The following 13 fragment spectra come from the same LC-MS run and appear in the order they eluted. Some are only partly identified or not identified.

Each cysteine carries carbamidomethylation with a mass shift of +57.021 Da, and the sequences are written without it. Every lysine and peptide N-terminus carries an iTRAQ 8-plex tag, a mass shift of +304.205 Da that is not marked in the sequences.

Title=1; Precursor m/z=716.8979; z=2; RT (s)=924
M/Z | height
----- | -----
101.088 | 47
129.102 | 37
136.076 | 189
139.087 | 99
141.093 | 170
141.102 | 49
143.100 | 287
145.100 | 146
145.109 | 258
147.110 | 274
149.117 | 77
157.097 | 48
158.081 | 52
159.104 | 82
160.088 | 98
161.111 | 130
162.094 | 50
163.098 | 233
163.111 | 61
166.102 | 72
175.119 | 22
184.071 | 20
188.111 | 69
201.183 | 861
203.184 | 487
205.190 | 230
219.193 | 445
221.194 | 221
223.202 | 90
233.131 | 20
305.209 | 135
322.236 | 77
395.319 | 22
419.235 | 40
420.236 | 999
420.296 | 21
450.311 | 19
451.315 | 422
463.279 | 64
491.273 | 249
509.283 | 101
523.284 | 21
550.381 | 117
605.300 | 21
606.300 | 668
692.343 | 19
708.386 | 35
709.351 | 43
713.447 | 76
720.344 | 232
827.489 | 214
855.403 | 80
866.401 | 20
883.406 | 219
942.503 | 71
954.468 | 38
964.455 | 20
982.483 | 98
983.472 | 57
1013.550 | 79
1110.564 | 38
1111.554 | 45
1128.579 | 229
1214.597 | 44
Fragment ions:
451.315,y1
550.381,y2
713.447,y3
827.489,y4
942.503,y5
1013.550,y6
420.236,b1
491.273,b2
606.300,b3
720.344,b4
883.406,b5
982.483,b6
964.455,b6-H2O
463.279,a2
692.343,a4
708.386,precursor-NH3++
136.076,Y immonium
305.209,intact tag
Candidate: DAN[+0.9840]NYVK
Estimated confidence: 0.99
Alternatives: none found
Theoretical neutral mass: 1431.7819 Da
Error: -0.5 ppm
Backbone bonds with an ion: 6 of 6
Organism: Microcystis aeruginosa

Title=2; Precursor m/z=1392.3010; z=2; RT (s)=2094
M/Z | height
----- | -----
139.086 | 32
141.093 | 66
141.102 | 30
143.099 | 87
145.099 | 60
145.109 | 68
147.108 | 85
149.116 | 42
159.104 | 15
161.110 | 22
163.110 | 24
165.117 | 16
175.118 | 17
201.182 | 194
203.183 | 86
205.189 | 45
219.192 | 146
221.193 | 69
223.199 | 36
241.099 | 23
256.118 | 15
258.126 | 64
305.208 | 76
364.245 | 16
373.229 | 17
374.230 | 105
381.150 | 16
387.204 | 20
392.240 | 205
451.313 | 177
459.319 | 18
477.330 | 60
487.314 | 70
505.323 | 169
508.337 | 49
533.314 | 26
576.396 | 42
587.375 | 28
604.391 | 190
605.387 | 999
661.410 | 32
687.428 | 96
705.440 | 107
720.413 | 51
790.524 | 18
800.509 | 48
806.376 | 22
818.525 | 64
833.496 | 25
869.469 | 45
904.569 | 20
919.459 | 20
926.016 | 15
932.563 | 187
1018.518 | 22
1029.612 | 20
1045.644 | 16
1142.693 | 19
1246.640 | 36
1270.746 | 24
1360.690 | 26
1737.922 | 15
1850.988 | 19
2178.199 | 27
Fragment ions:
451.313,y1
508.337,y2
605.387,y3
720.413,y4
833.496,y5
1045.644,y7
392.240,b1
505.323,b2
604.391,b3
705.440,b4
818.525,b5
932.563,b6
1029.612,b7
1142.693,b8
1270.746,b9
1737.922,b13
869.469,b13++
1850.988,b14
926.016,b14++
2178.199,b17
587.375,y3-H2O
487.314,b2-H2O
687.428,b4-H2O
800.509,b5-H2O
364.245,a1
477.330,a2
576.396,a3
790.524,a5
904.569,a6
381.150,int(HQD)
305.208,intact tag
Candidate: SIVTLNPLQSHQDLVIDPGK picked at isotope +1
Estimated confidence: 0.90
Alternatives: none found
Theoretical neutral mass: 2781.5850 Da
Backbone bonds with an ion: 16 of 19
Organism: Microcystis aeruginosa

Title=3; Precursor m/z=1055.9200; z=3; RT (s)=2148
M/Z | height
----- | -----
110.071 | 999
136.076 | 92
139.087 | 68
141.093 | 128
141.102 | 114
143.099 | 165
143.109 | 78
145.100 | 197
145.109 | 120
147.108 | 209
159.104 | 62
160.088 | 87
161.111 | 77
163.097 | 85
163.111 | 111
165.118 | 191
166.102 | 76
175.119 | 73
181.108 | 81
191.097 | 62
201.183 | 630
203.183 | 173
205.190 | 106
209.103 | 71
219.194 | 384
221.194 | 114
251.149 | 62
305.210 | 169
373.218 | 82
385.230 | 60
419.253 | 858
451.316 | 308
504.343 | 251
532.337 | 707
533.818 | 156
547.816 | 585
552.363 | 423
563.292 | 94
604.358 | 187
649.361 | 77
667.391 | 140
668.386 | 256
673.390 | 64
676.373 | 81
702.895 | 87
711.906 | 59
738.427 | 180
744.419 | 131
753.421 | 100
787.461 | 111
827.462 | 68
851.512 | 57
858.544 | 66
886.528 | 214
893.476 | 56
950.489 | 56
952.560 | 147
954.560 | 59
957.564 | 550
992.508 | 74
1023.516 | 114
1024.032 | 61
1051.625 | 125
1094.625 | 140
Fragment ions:
451.316,y1
552.363,y2
667.391,y3
738.427,y4
851.512,y5
952.560,y6
1051.625,y7
419.253,b1
532.337,b2
787.461,b5
886.528,b6
957.564,b7
1094.625,b8
547.816,b8++
604.358,b9++
668.386,b10++
711.906,b11++
893.476,b14++
950.489,b15++
702.895,b11-H2O++
753.421,b12-H2O++
992.508,b16-NH3++
504.343,a2
181.108,int(AH-CO)
209.103,int(AH)
251.149,int(HI)
563.292,int(PTGVAH)
110.071,H immonium
305.210,intact tag
Candidate: NIPTGVAHIQSTFN[+0.9840]NTIVTIADTK picked at isotope +1
Estimated confidence: 0.75
Alternatives: NIPTGVAHIQSTFNN[+0.9840]TIVTIADTK picked at isotope +1 - 0.15
Organism: Microcystis aeruginosa

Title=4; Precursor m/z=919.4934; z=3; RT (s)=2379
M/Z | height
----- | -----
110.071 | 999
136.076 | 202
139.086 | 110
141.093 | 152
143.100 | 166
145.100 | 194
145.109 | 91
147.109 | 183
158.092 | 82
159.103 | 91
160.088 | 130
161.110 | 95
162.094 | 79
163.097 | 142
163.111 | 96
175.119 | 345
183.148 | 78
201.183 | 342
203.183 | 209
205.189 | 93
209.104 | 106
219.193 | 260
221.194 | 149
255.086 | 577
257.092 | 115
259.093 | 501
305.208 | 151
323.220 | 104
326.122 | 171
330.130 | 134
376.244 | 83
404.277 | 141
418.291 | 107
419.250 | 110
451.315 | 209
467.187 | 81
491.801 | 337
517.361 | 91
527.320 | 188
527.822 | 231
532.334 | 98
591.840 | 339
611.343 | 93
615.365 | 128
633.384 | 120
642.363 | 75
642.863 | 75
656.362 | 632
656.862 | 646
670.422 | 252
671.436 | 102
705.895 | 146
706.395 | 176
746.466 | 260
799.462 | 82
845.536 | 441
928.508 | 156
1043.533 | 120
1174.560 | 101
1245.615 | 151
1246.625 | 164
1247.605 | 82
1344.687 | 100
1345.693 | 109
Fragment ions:
175.119,y1
670.422,y6
799.462,y7
928.508,y8
1043.533,y9
1174.560,y10
1245.615,y11
1344.687,y12
419.250,b1
532.334,b2
633.384,b3
746.466,b4
845.536,b5
491.801,b6++
527.320,b7++
591.840,b8++
656.362,b9++
705.895,b10++
158.092,y1-NH3
209.104,int(HA)
259.093,int(EE)
330.130,int(AEE)
467.187,int(HAEE)
110.071,H immonium
527.822,b7++ 13C
656.862,b9++ 13C
706.395,b10++ 13C
1246.625,y11 13C
1345.693,y12 13C
Candidate: NLTIVHAEEVVAMDEEPITAIR picked at isotope +2
Estimated confidence: 0.99
Alternatives: none found
Theoretical neutral mass: 2753.4576 Da
Backbone bonds with an ion: 17 of 21
Organism: Microcystis aeruginosa

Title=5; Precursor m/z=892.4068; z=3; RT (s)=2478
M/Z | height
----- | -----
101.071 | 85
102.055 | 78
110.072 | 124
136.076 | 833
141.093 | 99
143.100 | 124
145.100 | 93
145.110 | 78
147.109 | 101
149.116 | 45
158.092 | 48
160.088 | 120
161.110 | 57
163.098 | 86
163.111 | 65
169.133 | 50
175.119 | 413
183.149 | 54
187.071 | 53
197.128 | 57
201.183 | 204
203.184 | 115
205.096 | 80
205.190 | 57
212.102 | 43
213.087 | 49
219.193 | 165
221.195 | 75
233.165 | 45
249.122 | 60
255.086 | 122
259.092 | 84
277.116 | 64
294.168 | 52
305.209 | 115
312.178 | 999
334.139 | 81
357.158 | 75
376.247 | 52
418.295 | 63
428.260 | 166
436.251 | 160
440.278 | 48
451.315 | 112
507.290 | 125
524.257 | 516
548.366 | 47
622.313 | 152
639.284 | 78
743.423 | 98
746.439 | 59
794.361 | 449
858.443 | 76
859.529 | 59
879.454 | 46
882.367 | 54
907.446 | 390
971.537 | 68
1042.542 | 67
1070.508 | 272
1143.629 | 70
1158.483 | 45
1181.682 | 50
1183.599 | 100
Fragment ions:
175.119,y1
312.178,y2
524.257,y4
639.284,y5
882.367,y7
1158.483,y9
436.251,b1
507.290,b2
622.313,b3
794.361,b5
907.446,b6
1070.508,b7
1183.599,b8
158.092,y1-NH3
294.168,y2-H2O
879.454,a6
187.071,int(AN[+0.9840])
205.096,int(FG)
213.087,int(DP)
249.122,int(EF-CO)
277.116,int(EF)
334.139,int(FGE)
101.071,Q immonium
102.055,E immonium
110.072,H immonium
136.076,Y immonium
Candidate: MAN[+0.9840]GDLYLFGEFEQDDPDHR picked at isotope +1
Estimated confidence: 0.90
Alternatives: none found
Theoretical neutral mass: 2673.1960 Da
Backbone bonds with an ion: 13 of 19
Organism: Microcystis aeruginosa

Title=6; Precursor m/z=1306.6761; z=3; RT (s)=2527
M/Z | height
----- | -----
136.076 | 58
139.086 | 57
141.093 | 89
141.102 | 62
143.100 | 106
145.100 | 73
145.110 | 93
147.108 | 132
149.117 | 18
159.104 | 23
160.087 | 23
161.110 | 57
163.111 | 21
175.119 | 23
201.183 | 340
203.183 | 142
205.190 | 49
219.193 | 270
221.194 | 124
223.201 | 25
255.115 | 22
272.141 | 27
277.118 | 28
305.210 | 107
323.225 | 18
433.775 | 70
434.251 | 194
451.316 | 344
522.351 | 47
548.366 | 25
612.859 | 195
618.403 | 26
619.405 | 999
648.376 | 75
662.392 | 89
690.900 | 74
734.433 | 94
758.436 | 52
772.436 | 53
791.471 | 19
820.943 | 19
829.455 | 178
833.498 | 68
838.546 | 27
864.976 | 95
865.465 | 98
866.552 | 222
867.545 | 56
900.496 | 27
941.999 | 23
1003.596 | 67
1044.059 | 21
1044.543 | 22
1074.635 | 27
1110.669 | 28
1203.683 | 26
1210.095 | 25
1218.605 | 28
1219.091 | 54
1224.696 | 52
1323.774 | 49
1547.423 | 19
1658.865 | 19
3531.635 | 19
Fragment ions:
451.316,y1
522.351,y2
619.405,y3
734.433,y4
833.498,y5
1003.596,y7
1074.635,y8
1203.683,y9
434.251,b1
866.552,b2
433.775,b2++
1110.669,b4
1224.696,b5
612.859,b5++
1323.774,b6
662.392,b6++
690.900,b7++
772.436,b8++
829.455,b9++
864.976,b10++
900.496,b11++
1044.059,b14++
1218.605,b17++
820.943,b9-NH3++
941.999,b12-H2O++
1210.095,b17-NH3++
838.546,a2
277.118,int(EF)
791.471,int(KPFN)
136.076,Y immonium
305.210,intact tag
Candidate: EKPFNVGYNAATGEFSDMFEAGIVDPAK picked at isotope +1
Estimated confidence: 0.98
Alternatives: none found
Theoretical neutral mass: 3916.0121 Da
Backbone bonds with an ion: 20 of 27
Organism: Microcystis aeruginosa

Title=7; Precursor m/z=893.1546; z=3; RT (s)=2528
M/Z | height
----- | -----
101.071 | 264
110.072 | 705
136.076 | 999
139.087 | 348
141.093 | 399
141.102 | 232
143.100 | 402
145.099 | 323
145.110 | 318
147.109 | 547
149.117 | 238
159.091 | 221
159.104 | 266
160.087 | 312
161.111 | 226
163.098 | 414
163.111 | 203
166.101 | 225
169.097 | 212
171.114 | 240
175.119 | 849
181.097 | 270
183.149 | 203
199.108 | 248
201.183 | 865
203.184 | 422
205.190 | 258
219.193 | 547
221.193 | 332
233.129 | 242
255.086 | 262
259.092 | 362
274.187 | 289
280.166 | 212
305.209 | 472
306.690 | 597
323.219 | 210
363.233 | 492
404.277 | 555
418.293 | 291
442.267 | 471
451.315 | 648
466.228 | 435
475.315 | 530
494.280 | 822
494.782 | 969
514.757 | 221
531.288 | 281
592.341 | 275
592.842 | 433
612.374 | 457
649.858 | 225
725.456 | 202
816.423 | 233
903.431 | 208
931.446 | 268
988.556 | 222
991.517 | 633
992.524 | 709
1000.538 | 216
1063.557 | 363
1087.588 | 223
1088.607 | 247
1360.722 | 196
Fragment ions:
175.119,y1
274.187,y2
991.517,y9
404.277,b1
475.315,b2
612.374,b3
306.690,b3++
725.456,b4
363.233,b4++
494.280,b6++
592.341,b8-H2O++
649.858,b9-NH3++
110.072,H immonium
136.076,Y immonium
305.209,intact tag
494.782,b6++ 13C
592.842,b8-H2O++ 13C
992.524,y9 13C
Candidate: VAHLFDLTNPTVAPYASLGEVR picked at isotope +3
Estimated confidence: 0.75
Alternatives: VAHLFDLTN[+0.9840]PTVAPYASLGEVR picked at isotope +2 - 0.10
A deamidated peptide is hard to tell from a heavier isotope of the unmodified one.
Organism: Microcystis aeruginosa

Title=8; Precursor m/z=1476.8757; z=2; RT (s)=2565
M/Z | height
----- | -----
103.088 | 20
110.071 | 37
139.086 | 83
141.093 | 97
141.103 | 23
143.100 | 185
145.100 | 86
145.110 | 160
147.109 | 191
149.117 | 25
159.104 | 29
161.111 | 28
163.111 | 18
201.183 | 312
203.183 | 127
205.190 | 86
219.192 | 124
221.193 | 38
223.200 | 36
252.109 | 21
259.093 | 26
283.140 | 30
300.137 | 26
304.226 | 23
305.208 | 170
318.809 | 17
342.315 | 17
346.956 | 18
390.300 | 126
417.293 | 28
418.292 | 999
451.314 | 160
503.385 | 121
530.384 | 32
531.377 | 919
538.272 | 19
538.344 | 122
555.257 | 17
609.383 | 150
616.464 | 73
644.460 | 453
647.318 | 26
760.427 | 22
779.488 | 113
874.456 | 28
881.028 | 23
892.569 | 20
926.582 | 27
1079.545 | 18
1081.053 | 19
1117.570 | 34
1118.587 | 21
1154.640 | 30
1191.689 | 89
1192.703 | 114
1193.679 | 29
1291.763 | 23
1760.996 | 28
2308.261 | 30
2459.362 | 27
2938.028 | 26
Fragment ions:
451.314,y1
538.344,y2
609.383,y3
779.488,y5
892.569,y6
1191.689,y9
2308.261,y19
1154.640,y19++
418.292,b1
531.377,b2
644.460,b3
926.582,b6
1291.763,b9
1760.996,b13
390.300,a1
503.385,a2
616.464,a3
283.140,int(PAN)
300.137,int(PMA)
110.071,H immonium
305.208,intact tag
1192.703,y9 13C
Candidate: LIIPANIN[+0.9840]HLNLEPMAIGIASK picked at isotope +1
Estimated confidence: 0.80
Alternatives: none found

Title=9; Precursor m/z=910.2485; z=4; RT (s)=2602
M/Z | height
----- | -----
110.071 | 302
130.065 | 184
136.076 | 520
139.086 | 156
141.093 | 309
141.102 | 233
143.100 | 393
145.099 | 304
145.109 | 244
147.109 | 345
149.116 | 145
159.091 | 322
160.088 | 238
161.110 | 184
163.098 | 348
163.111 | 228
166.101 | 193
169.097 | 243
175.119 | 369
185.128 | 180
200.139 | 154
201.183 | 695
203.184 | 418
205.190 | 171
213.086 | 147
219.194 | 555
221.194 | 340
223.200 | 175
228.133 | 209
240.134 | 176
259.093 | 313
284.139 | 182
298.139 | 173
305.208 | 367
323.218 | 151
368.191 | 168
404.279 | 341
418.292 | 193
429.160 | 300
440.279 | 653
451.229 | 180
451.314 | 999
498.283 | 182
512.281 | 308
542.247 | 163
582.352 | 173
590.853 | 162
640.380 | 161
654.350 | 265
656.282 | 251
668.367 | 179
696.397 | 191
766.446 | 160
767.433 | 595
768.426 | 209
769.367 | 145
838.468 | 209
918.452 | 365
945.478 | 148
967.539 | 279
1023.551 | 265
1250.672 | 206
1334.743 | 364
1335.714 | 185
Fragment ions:
451.314,y1
582.352,y2
696.397,y3
967.539,y6
654.350,b2
767.433,b3
838.468,b4
1023.551,b7
1250.672,b9
440.279,a1
228.133,int(GGI)
240.134,int(PAA)
368.191,int(PAAQ)
429.160,int(PDTD)
136.076,Y immonium
159.091,W immonium
305.208,intact tag
Candidate: YWLAAGGINPDTDIN[+0.9840]LIAVPAAQTVANMK picked at isotope +1
Estimated confidence: 0.45
Alternatives: YWLAAGGINPDTDINLIAVPAAQ[+0.9840]TVANMK picked at isotope +1 - 0.40
Organism: Microcystis aeruginosa

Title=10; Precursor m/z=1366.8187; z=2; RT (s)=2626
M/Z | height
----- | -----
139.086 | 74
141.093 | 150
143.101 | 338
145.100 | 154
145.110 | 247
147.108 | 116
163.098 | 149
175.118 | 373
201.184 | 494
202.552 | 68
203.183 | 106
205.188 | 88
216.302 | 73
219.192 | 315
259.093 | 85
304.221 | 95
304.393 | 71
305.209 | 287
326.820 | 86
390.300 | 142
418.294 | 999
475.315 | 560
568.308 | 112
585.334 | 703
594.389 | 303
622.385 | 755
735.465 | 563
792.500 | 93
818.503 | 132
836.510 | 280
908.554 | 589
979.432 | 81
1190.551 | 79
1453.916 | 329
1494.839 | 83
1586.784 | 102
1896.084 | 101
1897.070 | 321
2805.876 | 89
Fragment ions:
175.118,y1
585.334,y5
908.554,y8
1453.916,y10
1896.084,y14
418.294,b1
475.315,b2
622.385,b3
735.465,b4
836.510,b5
568.308,y5-NH3
818.503,b5-H2O
390.300,a1
594.389,a3
305.209,intact tag
Candidate: LGFLTPETDIKPIIPALER picked at isotope +1
Estimated confidence: 0.99
Alternatives: none found
Theoretical neutral mass: 2730.6145 Da
Backbone bonds with an ion: 9 of 18
Organism: Microcystis aeruginosa

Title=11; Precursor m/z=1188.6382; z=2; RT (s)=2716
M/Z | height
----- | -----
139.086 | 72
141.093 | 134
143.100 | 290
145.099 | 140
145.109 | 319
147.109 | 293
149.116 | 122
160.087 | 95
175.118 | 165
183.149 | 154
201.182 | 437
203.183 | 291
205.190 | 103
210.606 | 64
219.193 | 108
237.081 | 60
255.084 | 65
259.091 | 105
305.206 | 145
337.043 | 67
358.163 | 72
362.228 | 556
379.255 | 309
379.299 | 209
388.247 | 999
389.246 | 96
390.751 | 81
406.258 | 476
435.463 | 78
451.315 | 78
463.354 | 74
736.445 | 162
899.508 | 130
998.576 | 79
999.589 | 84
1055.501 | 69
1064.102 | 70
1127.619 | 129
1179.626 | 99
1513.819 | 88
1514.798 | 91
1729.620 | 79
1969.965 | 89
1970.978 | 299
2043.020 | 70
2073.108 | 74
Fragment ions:
175.118,y1
736.445,y6
899.508,y7
998.576,y8
1127.619,y9
1513.819,y12
406.258,b1
1179.626,precursor-NH3++
Candidate: TPIMDSLWEVYPHTLIR picked at isotope +1
Estimated confidence: 0.90
Alternatives: none found
Theoretical neutral mass: 2374.2662 Da
Backbone bonds with an ion: 7 of 16
Organism: Microcystis aeruginosa

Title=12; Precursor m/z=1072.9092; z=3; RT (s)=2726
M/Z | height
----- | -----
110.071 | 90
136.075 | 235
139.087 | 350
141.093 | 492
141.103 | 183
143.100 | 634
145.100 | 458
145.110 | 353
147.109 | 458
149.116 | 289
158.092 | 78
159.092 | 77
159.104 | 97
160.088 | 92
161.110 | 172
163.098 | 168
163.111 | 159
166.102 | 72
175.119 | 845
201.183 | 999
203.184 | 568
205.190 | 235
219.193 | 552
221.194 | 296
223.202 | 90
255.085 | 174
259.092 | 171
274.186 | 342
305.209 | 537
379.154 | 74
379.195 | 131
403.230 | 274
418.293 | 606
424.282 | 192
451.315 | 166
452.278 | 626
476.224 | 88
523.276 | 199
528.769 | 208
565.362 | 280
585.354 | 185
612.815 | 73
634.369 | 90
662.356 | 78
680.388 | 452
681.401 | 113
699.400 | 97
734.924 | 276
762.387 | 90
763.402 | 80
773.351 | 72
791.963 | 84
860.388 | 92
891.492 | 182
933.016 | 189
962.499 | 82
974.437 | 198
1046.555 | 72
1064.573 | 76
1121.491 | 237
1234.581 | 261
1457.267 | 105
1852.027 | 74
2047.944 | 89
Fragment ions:
175.119,y1
476.224,y3
773.351,y6
860.388,y7
974.437,y8
1121.491,y9
1234.581,y10
452.278,b1
565.362,b2
680.388,b3
585.354,b5++
699.400,b7++
734.924,b8++
891.492,b11++
158.092,y1-NH3
933.016,b12-H2O++
424.282,a1
159.092,W immonium
305.209,intact tag
Candidate: FIN[+0.9840]GKPMAIEATVIFNSPAEWDR picked at isotope +1
Estimated confidence: 0.90
Alternatives: none found
Theoretical neutral mass: 3214.6946 Da
Backbone bonds with an ion: 14 of 22
Organism: Microcystis aeruginosa

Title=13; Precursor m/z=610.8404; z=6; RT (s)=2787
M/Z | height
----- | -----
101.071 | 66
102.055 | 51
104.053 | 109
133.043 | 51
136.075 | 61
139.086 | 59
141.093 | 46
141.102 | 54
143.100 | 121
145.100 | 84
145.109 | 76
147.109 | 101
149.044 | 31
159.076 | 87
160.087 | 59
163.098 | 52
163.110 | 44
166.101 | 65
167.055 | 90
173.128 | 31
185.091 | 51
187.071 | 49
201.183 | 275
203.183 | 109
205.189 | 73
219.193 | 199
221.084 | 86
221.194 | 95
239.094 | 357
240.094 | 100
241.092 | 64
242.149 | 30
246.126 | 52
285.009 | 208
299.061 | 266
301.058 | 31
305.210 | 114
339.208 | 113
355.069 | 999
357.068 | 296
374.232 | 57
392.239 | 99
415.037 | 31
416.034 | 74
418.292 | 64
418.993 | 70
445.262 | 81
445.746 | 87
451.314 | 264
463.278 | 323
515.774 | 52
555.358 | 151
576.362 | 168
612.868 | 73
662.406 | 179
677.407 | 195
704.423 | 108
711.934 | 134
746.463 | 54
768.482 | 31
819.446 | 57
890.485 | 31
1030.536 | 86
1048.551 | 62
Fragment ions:
451.314,y1
677.407,y3
339.208,y3++
555.358,y4++
612.868,y5++
662.406,y6++
711.934,y7++
768.482,y8++
392.239,b1
463.278,b2
576.362,b3
704.423,b4
819.446,b5
890.485,b6
1048.551,b8
445.262,b2-H2O
1030.536,b8-H2O
242.149,int(IAG)
746.463,int(VVDK)
101.071,Q immonium
102.055,E immonium
104.053,M immonium
133.043,C(cam) immonium
305.210,intact tag
Candidate: SALQN[+0.9840]AASIAGMVLTTECIVVDKPEK picked at isotope +1
Estimated confidence: 0.90
Alternatives: none found
Theoretical neutral mass: 3658.0089 Da
Backbone bonds with an ion: 14 of 25
Organism: Microcystis aeruginosa

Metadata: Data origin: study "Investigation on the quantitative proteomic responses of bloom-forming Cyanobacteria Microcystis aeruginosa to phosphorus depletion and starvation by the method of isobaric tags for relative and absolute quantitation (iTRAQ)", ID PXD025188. The origin of the sample is Microcystis aeruginosa. For digestion, trypsin was used. Instrument: Q Exactive HF (fragmentation by HCD).